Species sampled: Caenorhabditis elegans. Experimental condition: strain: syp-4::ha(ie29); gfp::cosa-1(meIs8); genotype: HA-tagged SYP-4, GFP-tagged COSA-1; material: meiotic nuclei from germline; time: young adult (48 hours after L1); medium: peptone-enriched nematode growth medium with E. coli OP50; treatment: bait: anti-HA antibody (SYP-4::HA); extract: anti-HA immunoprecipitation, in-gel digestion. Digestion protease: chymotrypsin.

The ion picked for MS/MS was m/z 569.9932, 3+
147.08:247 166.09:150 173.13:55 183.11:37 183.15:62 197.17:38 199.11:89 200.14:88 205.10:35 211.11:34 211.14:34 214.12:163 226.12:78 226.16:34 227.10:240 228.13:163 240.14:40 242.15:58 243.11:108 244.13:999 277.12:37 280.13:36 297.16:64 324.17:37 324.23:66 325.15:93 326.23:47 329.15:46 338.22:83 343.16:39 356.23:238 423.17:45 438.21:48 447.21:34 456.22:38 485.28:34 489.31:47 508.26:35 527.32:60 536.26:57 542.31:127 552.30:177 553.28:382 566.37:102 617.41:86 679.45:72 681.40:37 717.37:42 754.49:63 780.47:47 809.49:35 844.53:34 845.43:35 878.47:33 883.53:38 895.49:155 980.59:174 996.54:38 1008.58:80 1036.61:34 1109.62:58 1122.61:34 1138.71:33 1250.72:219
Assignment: KNIPIKDLNVDITPQ
Confidence in the match: 0.99
Modifications: none
Molecular formula: C76H130N20O24
Monoisotopic mass: 1706.9567 Da
Precursor error: +0.6 ppm
Bonds covered: 7 of 14
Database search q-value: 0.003
From protein: Electron transfer flavoprotein subunit beta (etfb-1, Q9TXI4)
Protein positions: 205-219
Organism: Caenorhabditis elegans
Neutral mass: 1706.958 Da
Specificity: one end was not made by the enzyme
Fragment annotation:
147.08 247 y1
166.09 150 ?
173.13 55 ?
183.11 37 ?
183.15 62 ?
197.17 38 ?
199.11 89 ?
200.14 88 ?
205.10 35 ?
211.11 34 ?
211.14 34 ?
214.12 163 ?
226.12 78 b2-NH3
226.16 34 ?
227.10 240 y2-NH3
228.13 163 ?
240.14 40 ?
242.15 58 ?
243.11 108 ?
244.13 999 y2
277.12 37 ?
280.13 36 ?
297.16 64 ?
324.17 37 ?
324.23 66 int IPI
325.15 93 ?
326.23 47 ?
329.15 46 int NVD
338.22 83 b3-H2O
343.16 39 int DLN
356.23 238 b3
423.17 45 ?
438.21 48 ?
447.21 34 ?
456.22 38 ?
485.28 34 ?
489.31 47 ?
508.26 35 ?
527.32 60 ?
536.26 57 ?
542.31 127 ?
552.30 177 ?
553.28 382 ?
566.37 102 b5
617.41 86 ?
679.45 72 ?
681.40 37 int PIKDLN
717.37 42 ?
754.49 63 ?
780.47 47 ?
809.49 35 b7
844.53 34 ?
845.43 35 ?
878.47 33 ?
883.53 38 ?
895.49 155 ?
980.59 174 ?
996.54 38 ?
1008.58 80 ?
1036.61 34 b9
1109.62 58 ?
1122.61 34 ?
1138.71 33 ?
1250.72 219 b11